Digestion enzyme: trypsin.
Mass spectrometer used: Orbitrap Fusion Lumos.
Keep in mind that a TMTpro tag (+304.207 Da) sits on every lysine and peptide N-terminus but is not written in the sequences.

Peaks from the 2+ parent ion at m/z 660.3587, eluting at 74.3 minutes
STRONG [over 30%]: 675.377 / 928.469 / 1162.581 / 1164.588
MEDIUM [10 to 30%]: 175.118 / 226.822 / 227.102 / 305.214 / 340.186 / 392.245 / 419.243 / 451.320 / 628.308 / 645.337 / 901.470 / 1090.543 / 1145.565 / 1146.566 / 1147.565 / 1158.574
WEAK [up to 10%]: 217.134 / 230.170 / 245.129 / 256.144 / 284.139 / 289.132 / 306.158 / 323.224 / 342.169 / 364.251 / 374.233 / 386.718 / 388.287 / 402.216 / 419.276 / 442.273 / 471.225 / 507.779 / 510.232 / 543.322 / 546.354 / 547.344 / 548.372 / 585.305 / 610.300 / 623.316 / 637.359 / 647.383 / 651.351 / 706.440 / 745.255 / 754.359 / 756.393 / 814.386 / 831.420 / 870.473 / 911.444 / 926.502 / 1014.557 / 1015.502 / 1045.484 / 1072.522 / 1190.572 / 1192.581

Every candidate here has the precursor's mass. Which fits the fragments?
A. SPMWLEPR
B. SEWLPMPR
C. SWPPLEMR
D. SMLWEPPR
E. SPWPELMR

E (SPWPELMR).

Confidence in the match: 0.99
Ions assigned:
y1 175.118
y2-17 289.132
whole tag 305.214
y2 306.158
internal-PEL 340.186
a1 364.251
b1 392.245
y3-17 402.216
y3 419.243
internal-PELM 471.225
internal-PWPE 510.232
internal-PWPEL 623.316
y5-17 628.308
y5 645.337
a3 647.383
precursor-18^2+ 651.351
b3 675.377
internal-PWPELM 754.359
y6-17 814.386
y6 831.420
b5 901.470
y7-17 911.444
y7 928.469
b6 1014.557